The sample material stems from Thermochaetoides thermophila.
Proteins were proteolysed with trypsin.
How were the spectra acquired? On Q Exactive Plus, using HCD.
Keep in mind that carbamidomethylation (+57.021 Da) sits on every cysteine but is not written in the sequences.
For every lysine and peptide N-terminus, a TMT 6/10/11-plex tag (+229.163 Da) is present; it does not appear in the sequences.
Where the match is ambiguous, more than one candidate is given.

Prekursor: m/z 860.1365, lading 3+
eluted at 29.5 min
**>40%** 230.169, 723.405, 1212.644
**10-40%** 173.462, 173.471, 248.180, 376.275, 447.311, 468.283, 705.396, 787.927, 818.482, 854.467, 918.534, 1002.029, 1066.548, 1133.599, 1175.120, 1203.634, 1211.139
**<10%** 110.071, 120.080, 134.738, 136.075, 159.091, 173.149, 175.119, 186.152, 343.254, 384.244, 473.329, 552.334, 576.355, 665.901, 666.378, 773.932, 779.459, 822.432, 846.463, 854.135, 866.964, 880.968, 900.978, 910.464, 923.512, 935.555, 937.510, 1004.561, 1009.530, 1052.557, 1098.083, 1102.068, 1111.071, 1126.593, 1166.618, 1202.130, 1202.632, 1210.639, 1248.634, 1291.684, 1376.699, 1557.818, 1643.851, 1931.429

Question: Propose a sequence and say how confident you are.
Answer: PGPANLRPGAGLDEWLEEAK
Match confidence: very strong, 99%

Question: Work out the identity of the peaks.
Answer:
m/z 159.091: immonium W
m/z 230.169: tag ion
m/z 376.275: y1
m/z 384.244: b2
m/z 447.311: y2
m/z 468.283: b7^2+
m/z 552.334: b4
m/z 576.355: y3
m/z 666.378: b5
m/z 705.396: y4
m/z 723.405: b13^2+
m/z 779.459: b6
m/z 787.927: b14^2+
m/z 818.482: y5
m/z 822.432: y13^2+
m/z 854.135: precursor-H2O^3+
m/z 854.467: precursor-NH3^3+
m/z 880.968: b15^2+
m/z 918.534: b7-NH3
m/z 935.555: b7
m/z 937.510: b16^2+
m/z 1002.029: b17^2+
m/z 1004.561: y6
m/z 1066.548: b18^2+
m/z 1098.083: y18^2+
m/z 1102.068: b19^2+
m/z 1126.593: y19^2+
m/z 1133.599: y7
m/z 1248.634: y8
m/z 1557.818: b14-NH3
m/z 1643.851: y13

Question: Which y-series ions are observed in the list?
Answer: y1, y2, y3, y4, y5, y6, y7, y8, y13, y18 and y19.

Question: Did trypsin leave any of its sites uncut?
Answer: No missed sites.

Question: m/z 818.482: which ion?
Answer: That peak, m/z 818.482, is y5: the last 5 residues (LEEAK), charge 1+.

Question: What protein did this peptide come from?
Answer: Serine/threonine-protein phosphatase (CTHT_0002040, G0RZ82, Chaetomium thermophilum), residues 7 to 26.